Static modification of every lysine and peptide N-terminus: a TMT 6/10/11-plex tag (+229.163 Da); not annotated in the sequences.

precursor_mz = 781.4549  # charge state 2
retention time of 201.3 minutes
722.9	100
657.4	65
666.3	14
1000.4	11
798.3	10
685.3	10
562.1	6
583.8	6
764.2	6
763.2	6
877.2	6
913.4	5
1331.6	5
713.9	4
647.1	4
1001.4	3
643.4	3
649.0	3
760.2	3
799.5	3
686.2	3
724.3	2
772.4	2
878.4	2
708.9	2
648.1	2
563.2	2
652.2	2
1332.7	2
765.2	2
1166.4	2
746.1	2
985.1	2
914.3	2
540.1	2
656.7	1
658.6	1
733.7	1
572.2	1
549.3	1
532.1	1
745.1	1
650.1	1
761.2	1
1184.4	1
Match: QITIIDSPSFIV
Match confidence: 0.99
Mods: only the fixed ones | Molecular formula: C70[13C]4H121N14[15N]O21 | Matched intensity: 47% | Source protein: Guanine nucleotide-binding protein-like 3 (GNL3, Q9BVP2) | Protein positions: 300-311 | Measured neutral mass: 1560.895 Da | Cleavage: one end was not made by the enzyme
Fragment ions: 562.1 is y5, 563.2 is y5 iso1, 649.0 is y6, 650.1 is y6 iso1, 657.4 is a4, 685.3 is b4, 686.2 is b4 iso1, 764.2 is y7, 765.2 is y7 iso1, 772.4 is precursor-18(2+), 798.3 is b5, 799.5 is b5 iso1, 877.2 is y8, 878.4 is y8 iso1, 913.4 is b6, 914.3 is b6 iso1, 1000.4 is b7, 1001.4 is b7 iso1, 1331.6 is b10, 1332.7 is b10 iso1

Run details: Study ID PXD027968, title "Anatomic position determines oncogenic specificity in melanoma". The biological source of the sample is Homo sapiens. Sample details: strain: WM3918; material: melanoma cells; genotype: CRKL overexpression; extract: anti-V5 immunoprecipitation; multiplexed groups: V5-tagged CRKL bait (6 replicates) and untagged CRKL control (5 replicates). The protease used was trypsin. Mass spectrometer Orbitrap Fusion Lumos, fragmentation CID. Fragments were measured at unit resolution, so match them within 0.5 m/z.